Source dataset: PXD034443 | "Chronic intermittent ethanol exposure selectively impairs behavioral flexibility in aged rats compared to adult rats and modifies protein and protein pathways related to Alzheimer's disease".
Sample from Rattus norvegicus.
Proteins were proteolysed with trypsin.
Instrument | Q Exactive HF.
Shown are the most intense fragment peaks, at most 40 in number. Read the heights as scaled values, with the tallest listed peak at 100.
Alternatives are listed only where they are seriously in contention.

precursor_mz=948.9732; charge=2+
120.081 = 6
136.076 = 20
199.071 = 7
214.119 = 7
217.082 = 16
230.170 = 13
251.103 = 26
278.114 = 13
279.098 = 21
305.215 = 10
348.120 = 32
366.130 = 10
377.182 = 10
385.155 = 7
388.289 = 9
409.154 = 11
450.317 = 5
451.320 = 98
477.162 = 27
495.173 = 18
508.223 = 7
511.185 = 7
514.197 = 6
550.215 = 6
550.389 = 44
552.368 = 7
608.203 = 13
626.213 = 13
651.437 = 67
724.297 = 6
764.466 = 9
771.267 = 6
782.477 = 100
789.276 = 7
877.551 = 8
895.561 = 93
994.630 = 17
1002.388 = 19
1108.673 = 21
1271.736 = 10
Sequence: DYSEMYNVIMTVK[TMTpro] (prob. 99%)
Elemental formula: C78[13C]7H134N16[15N]2O26S2; Precursor mass error: -0.8 ppm; Explained intensity: 92%; Cleavages seen: 11 of 12; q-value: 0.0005; From protein: Sodium-dependent neutral amino acid transporter SLC6A17 (Slc6a17, P31662); Protein positions: 401-413; Species: Rattus norvegicus
Marked peaks: {"136.08": "Y immonium", "199.07": "SE-H2O internal", "214.12": "NV internal", "217.08": "SE internal", "251.10": "a2", "278.11": "YN internal", "279.10": "b2", "305.22": "cleaved tag", "348.12": "b3-H2O", "366.13": "b3", "377.18": "YNV internal", "409.15": "MYN internal", "451.32": "y1", "477.16": "b4-H2O", "495.17": "b4", "508.22": "MYNV internal", "511.19": "YSEM internal", "550.39": "y2", "608.20": "b5-H2O", "626.21": "b5", "651.44": "y3", "764.47": "y4-H2O", "771.27": "b6-H2O", "782.48": "y4", "789.28": "b6", "877.55": "y5-H2O", "895.56": "y5", "994.63": "y6", "1002.39": "b8", "1108.67": "y7", "1271.74": "y8"}